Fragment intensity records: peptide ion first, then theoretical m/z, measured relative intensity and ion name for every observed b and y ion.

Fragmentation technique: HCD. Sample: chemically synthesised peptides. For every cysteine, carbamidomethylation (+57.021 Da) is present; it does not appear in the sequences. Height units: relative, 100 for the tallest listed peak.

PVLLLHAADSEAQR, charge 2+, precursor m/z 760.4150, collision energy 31
175.119/10 [y1]
197.128/48 [b2]
303.178/1 [y2]
310.213/80 [b3]
374.215/12 [y3]
423.297/50 [b4]
492.728/24 [y9++]
503.257/2 [y4]
536.381/17 [b5]
549.270/6 [y10++]
590.289/39 [y5]
605.812/7 [y11++]
662.354/17 [y12++]
673.440/14 [b6]
705.316/10 [y6]
711.889/4 [y13++]
744.477/9 [b7]
776.353/33 [y7]
815.514/3 [b8]
847.390/68 [y8]
930.541/5 [b9]
984.449/100 [y9]
1097.533/41 [y10]
1146.615/2 [b11]
1210.617/17 [y11]
1323.702/7 [y12]

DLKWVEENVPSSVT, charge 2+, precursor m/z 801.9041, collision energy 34
120.066/11 [y1]
219.134/15 [y2]
229.118/15 [b2]
306.166/4 [y3]
357.213/13 [b3]
393.198/4 [y4]
450.727/3 [b7++]
490.251/100 [y5]
507.748/8 [b8++]
543.293/33 [b4]
557.282/10 [b9++]
589.319/5 [y6]
642.361/30 [b5]
742.375/2 [b13++]
771.404/15 [b6]
900.446/11 [b7]
1014.489/25 [b8]
1113.557/36 [b9]

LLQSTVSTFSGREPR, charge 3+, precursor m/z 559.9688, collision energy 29
175.119/1 [y1]
227.175/11 [b2]
272.172/18 [y2]
355.234/3 [b3]
475.246/3 [y8++]
518.762/18 [y9++]
568.296/11 [y10++]
618.820/12 [y11++]
662.336/61 [y12++]
726.365/100 [y13++]
782.908/18 [y14++]

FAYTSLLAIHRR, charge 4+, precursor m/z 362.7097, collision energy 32
175.119/54 [y1]
219.113/20 [b2]
234.643/10 [y3++]
291.185/17 [y4++]
326.704/87 [y5++]
382.176/4 [b3]
383.246/100 [y6++]
439.788/23 [y7++]
468.279/11 [y3]
483.304/11 [y8++]
533.828/8 [y9++]
652.400/4 [y5]

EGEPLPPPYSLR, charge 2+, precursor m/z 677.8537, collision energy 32
175.119/1 [y1]
187.071/4 [b2]
316.114/5 [b3]
366.706/13 [y6++]
413.167/3 [b4]
415.232/78 [y7++]
520.300/1 [y9++]
526.251/7 [b5]
635.351/7 [y5]
732.404/15 [y6]
829.457/100 [y7]
942.541/4 [y8]
1039.594/19 [y9]

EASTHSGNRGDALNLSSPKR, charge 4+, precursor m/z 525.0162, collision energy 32
175.119/15 [y1]
200.637/13 [y3++]
201.087/9 [b2]
244.153/15 [y4++]
287.669/11 [y5++]
303.214/2 [y2]
344.211/9 [y6++]
400.267/44 [y3]
487.299/61 [y4]
495.602/6 [y14+++]
524.613/22 [y15+++]
556.739/6 [b11++]
570.299/46 [y16+++]
574.331/100 [y5]
592.258/20 [b12++]
603.982/15 [y17+++]
632.993/39 [y18+++]
648.800/28 [b13++]
656.672/9 [y19+++]
687.415/17 [y6]
705.821/69 [b14++]
742.900/4 [y14++]
762.363/7 [b15++]
786.416/19 [y15++]
801.458/9 [y7]
854.945/2 [y16++]

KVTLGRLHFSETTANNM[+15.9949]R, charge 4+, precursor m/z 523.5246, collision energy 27
175.119/14 [y1]
275.624/8 [y4++]
311.142/10 [y5++]
322.154/8 [y2]
361.666/14 [y6++]
380.561/5 [b10+++]
412.190/3 [y7++]
423.575/20 [b11+++]
436.197/34 [y3]
453.288/12 [b8++]
457.258/20 [b12+++]
490.940/7 [b13+++]
526.822/15 [b9++]
550.240/100 [y4]
570.338/14 [b10++]
621.277/58 [y5]
621.976/5 [y16+++]
634.859/39 [b11++]
685.383/46 [b12++]
722.325/19 [y6]
735.907/34 [b13++]
771.425/12 [b14++]
823.373/7 [y7]

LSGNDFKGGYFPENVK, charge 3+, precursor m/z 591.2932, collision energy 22
147.113/2 [y1]
201.123/24 [b2]
293.663/8 [y5++]
367.198/6 [y6++]
372.188/1 [b4]
487.215/2 [b5]
520.246/1 [b10++]
569.798/2 [y10++]
586.320/32 [y5]
593.780/5 [b11++]
643.332/9 [y11++]
700.846/7 [y12++]
733.388/6 [y6]
757.867/6 [y13++]
786.378/93 [y14++]
813.383/1 [b15++]
829.894/100 [y15++]
1010.494/5 [y9]
1039.484/4 [b10]
1186.553/1 [b11]

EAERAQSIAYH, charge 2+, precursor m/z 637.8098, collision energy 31
156.077/100 [y1]
201.087/1 [b2]
319.140/19 [y2]
390.177/9 [y3]
443.225/2 [b8++]
473.249/4 [y8++]
478.743/3 [b9++]
503.261/2 [y4]
573.289/3 [y10++]
590.293/3 [y5]
772.358/6 [b7]
885.442/9 [b8]
956.480/32 [b9]
1119.543/41 [b10]